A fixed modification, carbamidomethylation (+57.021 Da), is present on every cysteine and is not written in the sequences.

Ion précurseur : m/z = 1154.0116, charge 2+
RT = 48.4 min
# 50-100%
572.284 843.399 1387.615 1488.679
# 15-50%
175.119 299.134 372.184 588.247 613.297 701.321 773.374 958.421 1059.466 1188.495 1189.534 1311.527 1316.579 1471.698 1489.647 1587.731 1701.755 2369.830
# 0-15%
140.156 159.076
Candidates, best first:
1. ASGTMGTNVTAQETDAAESFYR - 0.99
Modified residues: none
Backbone bonds with an ion: 13 of 21
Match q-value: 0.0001
From protein: Nucleoporin NSP1 (MMYC01_205050, A0A175W2T6)
Protein positions: 650-671
Protein's organism: Madurella mycetomatis
Measured neutral mass: 2306.009 Da
Order not fixed by the main ion series: A1-S2, G3-T7, S19-Y21
Labelled peaks:
175.119  y1
572.284  y4
701.321  y5
843.399  y7
958.421  y8
1059.466  y9
1188.495  y10
1316.579  y11
1387.615  y12
1488.679  y13
1587.731  y14
1701.755  y15
159.076  b2
299.134  b4-18
588.247  b7-18

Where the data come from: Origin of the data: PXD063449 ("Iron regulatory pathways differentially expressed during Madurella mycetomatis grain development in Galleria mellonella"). Sample: Madurella mycetomatis. Mycelia grown 7 days in iron-deplete medium, ground in liquid nitrogen, SDS lysis, FASP tryptic digest; 250 ng peptides on Dionex RSLCnano with Q Exactive, 2 h 13 min gradient, Top15 DDA; Proteome Discoverer search. Recorded for this sample: strain: MM55; material: mycelia; treatment: iron limitation; time: 7 days; medium: iron-deplete yeast nitrogen base with glucose and glutamine, pH 6.5; extract: SDS lysate, FASP tryptic digest. The enzyme used for digestion was trypsin. Note that the data were acquired on Q Exactive with HCD fragmentation.